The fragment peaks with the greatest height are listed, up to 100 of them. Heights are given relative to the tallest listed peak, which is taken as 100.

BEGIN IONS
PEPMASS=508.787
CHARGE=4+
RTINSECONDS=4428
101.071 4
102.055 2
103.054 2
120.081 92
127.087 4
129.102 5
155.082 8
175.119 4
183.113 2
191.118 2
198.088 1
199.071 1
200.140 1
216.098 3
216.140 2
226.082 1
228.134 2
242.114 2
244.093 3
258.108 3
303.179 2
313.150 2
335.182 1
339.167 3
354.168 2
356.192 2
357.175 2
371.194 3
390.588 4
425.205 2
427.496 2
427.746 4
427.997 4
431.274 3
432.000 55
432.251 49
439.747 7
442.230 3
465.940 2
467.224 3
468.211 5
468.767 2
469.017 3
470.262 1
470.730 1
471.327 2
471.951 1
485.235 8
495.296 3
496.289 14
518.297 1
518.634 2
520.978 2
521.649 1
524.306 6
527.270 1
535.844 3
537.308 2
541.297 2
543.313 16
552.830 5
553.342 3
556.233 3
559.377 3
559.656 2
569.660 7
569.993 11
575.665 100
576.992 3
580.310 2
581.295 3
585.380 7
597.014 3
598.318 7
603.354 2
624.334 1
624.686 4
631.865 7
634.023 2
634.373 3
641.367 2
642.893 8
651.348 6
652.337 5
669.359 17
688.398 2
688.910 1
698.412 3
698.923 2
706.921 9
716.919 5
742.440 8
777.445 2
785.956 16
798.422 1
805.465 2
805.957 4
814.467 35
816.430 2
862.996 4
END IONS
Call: NELDKGIGTIISSPYRIR
Assignment confidence: very likely
Could also be: nothing close
PTMs: none
Chemical formula: C89H150N26O28
Share of listed intensity explained: 9%
Bond coverage: 11 of 17
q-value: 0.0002
Precursor neutral mass: 2031.119 Da
Order not shown by the fragments: N1-E2, S12-I17
What each peak is: 175.119 [y1 +R]; 439.747 [y7^2+]; 496.289 [y8^2+ +I]; 552.830 [y9^2+ +I]; 603.354 [y10^2+ +T]; 631.865 [y11^2+ +G]; 688.398 [y12^2+ +I]; 716.919 [y13^2+ +G]; 520.978 [y14^3+ +K]; 597.014 [y16^3+ +LD]; 244.093 [b2 +NE]; 357.175 [b3 +L]; 226.082 [b2-18]; 339.167 [b3-18]; 216.098 [a2]; 102.055 [imm E]
Probably mixed in: QVQELAFPGSAQDVERLLKKQR, 5+, precursor 508.89. Ions: 228.134 [b2]; 303.179 [y2]; 356.192 [b3]; 431.274 [y3]; 485.235 [b4]; 598.318 [b5]; 669.359 [b6]; 816.430 [b7]

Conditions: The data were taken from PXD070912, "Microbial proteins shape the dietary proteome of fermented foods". Experimental condition: material: tempeh; extract: SDS lysate, S-Trap tryptic peptides. Proteins were digested with trypsin. Note that the data were acquired on Orbitrap Exploris 480 with HCD fragmentation.